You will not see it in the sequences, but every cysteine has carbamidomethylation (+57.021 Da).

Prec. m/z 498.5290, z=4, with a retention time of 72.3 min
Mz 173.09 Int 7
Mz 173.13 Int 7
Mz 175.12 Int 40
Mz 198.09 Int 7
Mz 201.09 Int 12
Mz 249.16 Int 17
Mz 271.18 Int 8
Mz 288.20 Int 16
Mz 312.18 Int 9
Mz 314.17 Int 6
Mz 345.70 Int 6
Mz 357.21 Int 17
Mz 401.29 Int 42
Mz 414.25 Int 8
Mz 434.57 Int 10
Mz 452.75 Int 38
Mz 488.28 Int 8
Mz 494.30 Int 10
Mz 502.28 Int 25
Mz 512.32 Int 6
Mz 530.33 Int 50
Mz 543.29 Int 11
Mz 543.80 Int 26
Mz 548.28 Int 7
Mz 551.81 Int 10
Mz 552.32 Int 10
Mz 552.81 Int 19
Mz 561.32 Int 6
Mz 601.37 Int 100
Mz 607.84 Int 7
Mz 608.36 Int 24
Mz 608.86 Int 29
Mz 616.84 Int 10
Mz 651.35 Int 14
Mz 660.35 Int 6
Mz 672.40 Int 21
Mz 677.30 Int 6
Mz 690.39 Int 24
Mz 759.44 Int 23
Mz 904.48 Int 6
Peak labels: 175.12 is y1, 288.20 is y2, 401.29 is y3, 530.33 is y4, 601.37 is y5, 672.40 is y6, 759.44 is y7, 357.21 is b3, 690.39 is b6, 345.70 is b6²⁺, 904.48 is b8, 452.75 is b8²⁺, 502.28 is b9²⁺, 552.81 is b10²⁺, 616.84 is b11²⁺, 660.35 is b12²⁺, 271.18 is y2-NH3, 512.32 is y4-H2O, 543.80 is b10-H2O²⁺, 173.09 is int AE-CO, 201.09 is int AE, 314.17 is int VDV, 548.28 is int PVHVD
Proposed sequence: KLDPVHVDVTQSAAELIR 0.99
PTMs: none; Monoisotopic mass: 1990.0847 Da; From protein: Efflux transporter, RND family, MFP subunit (Pden_1780, A1B2Y3); Location: 206-223; Protein's organism: Paracoccus denitrificans; Stretches of unproven order: K1-D3, P4-H6, V7-D8

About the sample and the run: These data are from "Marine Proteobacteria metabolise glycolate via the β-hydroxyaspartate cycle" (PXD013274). The sample comes from Paracoccus denitrificans PD1222. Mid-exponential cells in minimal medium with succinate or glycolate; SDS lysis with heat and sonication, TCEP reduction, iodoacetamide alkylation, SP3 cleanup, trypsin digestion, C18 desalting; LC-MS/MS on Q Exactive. Recorded for this sample: strain: PD1222; material: cells; time: mid-exponential phase; extract: SDS lysate, tryptic peptides (SP3). The proteins were cleaved with trypsin. Acquisition was done on Q Exactive.